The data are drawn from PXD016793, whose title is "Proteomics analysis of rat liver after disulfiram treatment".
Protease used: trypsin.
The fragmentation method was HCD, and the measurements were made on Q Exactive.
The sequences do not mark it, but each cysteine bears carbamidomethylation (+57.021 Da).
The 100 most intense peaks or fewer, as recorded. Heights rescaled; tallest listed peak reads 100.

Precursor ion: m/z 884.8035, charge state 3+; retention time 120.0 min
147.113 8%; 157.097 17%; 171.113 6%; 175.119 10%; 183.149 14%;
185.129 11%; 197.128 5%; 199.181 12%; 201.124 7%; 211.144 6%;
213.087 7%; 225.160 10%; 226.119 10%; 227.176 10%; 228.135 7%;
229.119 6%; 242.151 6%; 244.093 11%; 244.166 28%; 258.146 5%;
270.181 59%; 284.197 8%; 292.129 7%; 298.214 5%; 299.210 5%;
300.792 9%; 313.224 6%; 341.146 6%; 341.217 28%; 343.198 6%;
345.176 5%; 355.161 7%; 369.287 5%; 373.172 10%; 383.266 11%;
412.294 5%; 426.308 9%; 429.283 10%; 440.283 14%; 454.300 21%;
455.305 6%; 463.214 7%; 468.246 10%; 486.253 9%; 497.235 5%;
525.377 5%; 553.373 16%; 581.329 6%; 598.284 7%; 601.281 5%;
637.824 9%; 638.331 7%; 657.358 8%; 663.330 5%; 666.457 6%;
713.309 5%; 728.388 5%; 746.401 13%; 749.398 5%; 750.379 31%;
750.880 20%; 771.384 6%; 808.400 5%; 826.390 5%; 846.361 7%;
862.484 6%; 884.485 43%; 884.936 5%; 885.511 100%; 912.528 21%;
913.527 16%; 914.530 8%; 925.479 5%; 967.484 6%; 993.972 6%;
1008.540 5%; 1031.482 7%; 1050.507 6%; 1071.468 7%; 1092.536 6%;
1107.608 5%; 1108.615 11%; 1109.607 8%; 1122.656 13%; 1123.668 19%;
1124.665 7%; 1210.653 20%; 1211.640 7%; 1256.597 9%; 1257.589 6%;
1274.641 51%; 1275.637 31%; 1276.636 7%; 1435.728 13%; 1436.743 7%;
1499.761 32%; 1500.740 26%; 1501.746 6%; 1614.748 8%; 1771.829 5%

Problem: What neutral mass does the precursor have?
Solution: Evaluating 3 × (m/z − 1.00728) gives 2651.389 Da.

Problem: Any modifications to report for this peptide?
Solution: Yes (oxidation on M18).

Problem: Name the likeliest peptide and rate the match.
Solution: GVLIAVLDTGVDPGAPGM(ox)QVTTDGKPK
Conf.: secure, 99%

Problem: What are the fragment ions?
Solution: 147.11 -> y1; 157.10 -> b2; 226.12 -> int(PGA); 244.17 -> y2; 258.15 -> int(TGV); 270.18 -> b3; 284.20 -> int(IAV); 298.21 -> int(LIA); 341.15 -> int(DPGA); 373.17 -> int(DTGV); 383.27 -> b4; 426.31 -> a5; 429.28 -> y4; 454.30 -> b5; 455.31 -> b5+i; 525.38 -> a6; 553.37 -> b6; 637.82 -> y12(2+); 638.33 -> y12(2+)+i; 666.46 -> b7; 728.39 -> y7-H2O; 746.40 -> y7; 750.38 -> y15(2+); 750.88 -> y15(2+)+i; 993.97 -> y20(2+); 1050.51 -> y21(2+); 1274.64 -> y12; 1275.64 -> y12+i; 1276.64 -> y12+2i; 1499.76 -> y15